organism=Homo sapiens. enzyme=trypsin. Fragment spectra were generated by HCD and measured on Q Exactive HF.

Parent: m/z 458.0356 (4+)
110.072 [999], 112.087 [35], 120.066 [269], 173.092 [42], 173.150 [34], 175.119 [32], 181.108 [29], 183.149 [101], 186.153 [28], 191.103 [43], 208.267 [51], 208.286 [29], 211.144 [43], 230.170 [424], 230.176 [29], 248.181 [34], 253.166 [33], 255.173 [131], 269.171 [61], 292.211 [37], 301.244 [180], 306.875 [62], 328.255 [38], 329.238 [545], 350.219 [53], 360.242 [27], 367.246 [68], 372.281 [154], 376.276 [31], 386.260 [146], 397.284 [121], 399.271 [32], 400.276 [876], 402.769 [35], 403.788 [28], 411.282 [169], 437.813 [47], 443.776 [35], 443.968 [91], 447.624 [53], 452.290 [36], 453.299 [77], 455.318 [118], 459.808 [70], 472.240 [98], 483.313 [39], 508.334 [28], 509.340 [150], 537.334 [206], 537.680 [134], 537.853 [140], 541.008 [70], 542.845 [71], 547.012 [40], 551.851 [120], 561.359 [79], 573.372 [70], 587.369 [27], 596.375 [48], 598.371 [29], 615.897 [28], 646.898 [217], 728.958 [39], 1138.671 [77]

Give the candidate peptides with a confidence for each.
(+229.16)-VAHPIRPK(+229.16)PPSAT 99%

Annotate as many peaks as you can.
120.066	y1 +T
191.103	y2 +A
472.240	y5 +PPS
598.371	y9 2+
646.898	y10 2+ +P
329.238	b1 +(+229.16)-V
400.276	b2 +A
537.334	b3 +H
269.171	b3 2+
452.290	b6 2+ +PIR
453.299	b8 3+ +PK(+229.16)
547.012	b11 3+ +PPS
173.092	y2-H2O
443.776	b6-NH3 2+
301.244	a1
372.281	a2
509.340	a3
183.149	internal-PI-CO
211.144	internal-PI
367.246	internal-PIR
455.318	internal-PK(+229.16)
110.072	H immonium
112.087	R-NH3 immonium
230.170	tag ion